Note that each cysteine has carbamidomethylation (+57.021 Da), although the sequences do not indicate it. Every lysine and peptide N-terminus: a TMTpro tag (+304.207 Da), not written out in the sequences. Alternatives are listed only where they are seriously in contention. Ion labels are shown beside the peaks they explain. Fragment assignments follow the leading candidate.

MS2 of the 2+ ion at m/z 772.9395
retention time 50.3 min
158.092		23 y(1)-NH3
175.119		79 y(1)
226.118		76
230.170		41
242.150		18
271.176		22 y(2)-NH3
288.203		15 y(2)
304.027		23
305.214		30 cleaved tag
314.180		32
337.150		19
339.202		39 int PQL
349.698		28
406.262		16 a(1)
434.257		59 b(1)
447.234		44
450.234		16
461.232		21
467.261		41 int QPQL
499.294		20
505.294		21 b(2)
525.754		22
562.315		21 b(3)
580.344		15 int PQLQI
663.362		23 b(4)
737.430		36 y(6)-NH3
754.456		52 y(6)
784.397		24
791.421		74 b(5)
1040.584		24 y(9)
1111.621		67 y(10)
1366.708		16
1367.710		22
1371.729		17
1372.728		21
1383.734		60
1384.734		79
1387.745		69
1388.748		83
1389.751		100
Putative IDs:
* EAGTQPQLQIR	secure, 99%
Molecular formula: C60[13C]7H114N18[15N]2O21
Calculated mass: 1543.8643 Da
Matched intensity: 44%
From protein: Hypoxia up-regulated protein 1 (Hyou1, Q63617)

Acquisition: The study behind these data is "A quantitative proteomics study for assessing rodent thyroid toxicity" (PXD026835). Species sampled: Rattus norvegicus. Protease used: trypsin. Mass spectrometer Q Exactive HF, fragmentation HCD.